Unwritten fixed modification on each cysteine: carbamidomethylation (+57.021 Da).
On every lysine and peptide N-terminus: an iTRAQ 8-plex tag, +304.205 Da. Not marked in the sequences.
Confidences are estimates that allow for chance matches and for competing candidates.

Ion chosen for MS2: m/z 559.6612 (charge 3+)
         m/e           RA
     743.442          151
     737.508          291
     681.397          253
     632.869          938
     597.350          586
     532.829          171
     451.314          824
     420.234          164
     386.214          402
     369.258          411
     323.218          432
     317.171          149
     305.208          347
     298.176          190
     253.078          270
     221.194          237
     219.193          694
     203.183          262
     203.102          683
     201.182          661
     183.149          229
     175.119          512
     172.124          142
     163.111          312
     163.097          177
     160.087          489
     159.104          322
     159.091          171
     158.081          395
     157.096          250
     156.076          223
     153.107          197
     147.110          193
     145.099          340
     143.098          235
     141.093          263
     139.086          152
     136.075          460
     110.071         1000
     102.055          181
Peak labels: 203.10: y2 +SP, 737.51: b1 +K, 369.26: b1++, 532.83: b4++ +PTE, 597.35: b5++ +E, 632.87: b6++ +A, 681.40: b7++ +P, 298.18: y3-H2O, 102.06: immonium E
Top hit: KPTEEAPISP, 50%; or KPTEEAPLSP, 50%
I/L variants: identical fragment masses.
Measured neutral mass: 1675.962 Da

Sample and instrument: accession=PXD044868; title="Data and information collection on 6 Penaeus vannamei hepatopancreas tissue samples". Species sampled: Penaeus vannamei. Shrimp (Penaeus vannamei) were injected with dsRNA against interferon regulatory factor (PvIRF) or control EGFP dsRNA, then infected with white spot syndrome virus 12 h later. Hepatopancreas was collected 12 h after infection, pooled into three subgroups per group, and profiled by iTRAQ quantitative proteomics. Sample details: material: hepatopancreas; treatment: white spot syndrome virus infection; time: 12 h post infection. The protease used was trypsin. Data were collected on Q Exactive HF.